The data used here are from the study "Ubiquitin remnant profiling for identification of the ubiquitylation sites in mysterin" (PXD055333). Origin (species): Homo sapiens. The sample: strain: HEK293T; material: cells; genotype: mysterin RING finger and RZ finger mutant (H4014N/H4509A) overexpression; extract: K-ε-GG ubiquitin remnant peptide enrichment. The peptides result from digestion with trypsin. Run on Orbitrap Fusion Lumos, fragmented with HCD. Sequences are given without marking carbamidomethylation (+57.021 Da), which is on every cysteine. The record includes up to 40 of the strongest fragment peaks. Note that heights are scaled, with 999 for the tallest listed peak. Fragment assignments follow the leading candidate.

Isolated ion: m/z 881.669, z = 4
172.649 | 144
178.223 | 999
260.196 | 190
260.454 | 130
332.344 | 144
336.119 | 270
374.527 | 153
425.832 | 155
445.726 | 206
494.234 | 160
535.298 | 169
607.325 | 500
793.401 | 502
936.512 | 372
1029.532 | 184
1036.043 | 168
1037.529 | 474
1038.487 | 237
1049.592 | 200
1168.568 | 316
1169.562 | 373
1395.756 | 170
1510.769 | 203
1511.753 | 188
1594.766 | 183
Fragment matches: 260.20 [y2], 936.51 [y7], 1049.59 [y8], 494.23 [b4], 607.33 [b5], 793.40 [b6], 445.73 [b7²⁺], 1037.53 [b8], 1168.57 [b9], 1169.56 [y18-H2O²⁺], 336.12 [internal YGD]
Rank 1: DLQHIWPFMYGDYIAYDCWLGK(gg)VYDLK
Confidence in the match: 90%
Could also be: -
Chemical formula: C167H231N37O44S2 | Intensity explained: 52% | Order taken from the database: D1-H4, Y10-W19, G21-D25, L26-K27